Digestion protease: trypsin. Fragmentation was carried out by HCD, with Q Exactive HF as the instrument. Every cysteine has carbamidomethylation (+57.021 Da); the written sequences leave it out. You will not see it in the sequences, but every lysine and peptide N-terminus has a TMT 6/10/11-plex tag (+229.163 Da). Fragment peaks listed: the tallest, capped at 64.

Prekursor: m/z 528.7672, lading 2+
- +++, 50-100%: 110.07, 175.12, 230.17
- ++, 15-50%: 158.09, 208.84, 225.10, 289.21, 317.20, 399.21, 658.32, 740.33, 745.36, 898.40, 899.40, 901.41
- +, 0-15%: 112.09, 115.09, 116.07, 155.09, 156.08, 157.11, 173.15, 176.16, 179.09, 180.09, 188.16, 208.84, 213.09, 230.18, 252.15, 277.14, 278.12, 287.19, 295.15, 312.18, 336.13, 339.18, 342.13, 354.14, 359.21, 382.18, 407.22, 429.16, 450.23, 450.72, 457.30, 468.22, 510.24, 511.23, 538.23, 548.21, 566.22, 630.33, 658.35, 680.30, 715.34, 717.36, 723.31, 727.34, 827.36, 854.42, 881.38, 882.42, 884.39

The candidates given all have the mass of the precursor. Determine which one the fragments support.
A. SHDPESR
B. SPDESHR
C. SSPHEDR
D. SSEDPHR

B, i.e. SPDESHR.

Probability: 0.95
Explained peaks: y1 at 175.12, y2 at 312.18, y3 at 399.21, y6 at 740.33, b1 at 317.20, b4 at 658.32, b5 at 745.36, b6 at 882.42, y1-H2O at 157.11, y1-NH3 at 158.09, y2-NH3 at 295.15, y3-NH3 at 382.18, y4-H2O at 510.24, y4-NH3 at 511.23, y6-NH3 at 723.31, b5-H2O at 727.34, a1 at 289.21, a4 at 630.33, a5 at 717.36, a6 at 854.42, int(PD) at 213.09, int(SH) at 225.10, int(ESH-H2O) at 336.13, int(PDE) at 342.13, int(ESH) at 354.14, int(PDES) at 429.16, int(PDESH) at 566.22, imm(H) at 110.07, imm(R-NH3) at 112.09, tag ion at 230.17